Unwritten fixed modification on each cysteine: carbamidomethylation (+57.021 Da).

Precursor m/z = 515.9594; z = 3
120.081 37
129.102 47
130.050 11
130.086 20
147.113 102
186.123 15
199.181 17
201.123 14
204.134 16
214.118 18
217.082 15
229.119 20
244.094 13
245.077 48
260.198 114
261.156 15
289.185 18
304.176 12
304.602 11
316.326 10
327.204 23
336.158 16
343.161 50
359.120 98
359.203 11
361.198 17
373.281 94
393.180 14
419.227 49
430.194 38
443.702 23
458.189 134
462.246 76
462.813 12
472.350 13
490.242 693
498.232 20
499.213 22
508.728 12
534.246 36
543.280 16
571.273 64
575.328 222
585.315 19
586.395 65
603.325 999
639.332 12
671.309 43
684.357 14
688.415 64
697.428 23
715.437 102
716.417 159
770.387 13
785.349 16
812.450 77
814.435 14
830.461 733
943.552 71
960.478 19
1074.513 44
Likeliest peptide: RFGELLDENVILK
Confidence in the match: medium, 65%
Could also be: RFGEILDENVILK - very low, 30%
These differ only by I and L, which have the same mass.
Measured neutral mass: 1544.856 Da
Fragment assignments (top candidate): 147.11 = y1 | 260.20 = y2 | 373.28 = y3 | 472.35 = y4 | 586.40 = y5 | 715.44 = y6 | 830.46 = y7 | 943.55 = y8 | 304.18 = b2 | 361.20 = b3 | 490.24 = b4 | 603.33 = b5 | 716.42 = b6 | 960.48 = b8 | 1074.51 = b9 | 129.10 = y1-H2O | 130.09 = y1-NH3 | 697.43 = y6-H2O | 812.45 = y7-H2O | 585.32 = b5-H2O | 462.25 = a4 | 575.33 = a5 | 688.42 = a6 | 186.12 = int(NV-CO) | 201.12 = int(LD-CO) | 214.12 = int(NV) | 217.08 = int(DE-CO) | 229.12 = int(LD) | 244.09 = int(EN) | 245.08 = int(DE) | 327.20 = int(NVI) | 343.16 = int(ENV) | 359.12 = int(DEN) | 458.19 = int(DENV) | 120.08 = Imm-F

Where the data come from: The study covers Spodoptera frugiperda and Trichoplusia ni. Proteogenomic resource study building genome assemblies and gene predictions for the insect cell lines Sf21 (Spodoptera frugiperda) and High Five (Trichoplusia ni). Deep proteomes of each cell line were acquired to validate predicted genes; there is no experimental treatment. Sample conditions: strain: High Five; material: cells; extract: tryptic peptides, high pH reversed-phase prefractionated; method: MaxQuant Andromeda peak list, HCD FTMS. The proteins had been digested by trypsin. Fragments with a clear isotope pattern were recalculated as singly charged ions.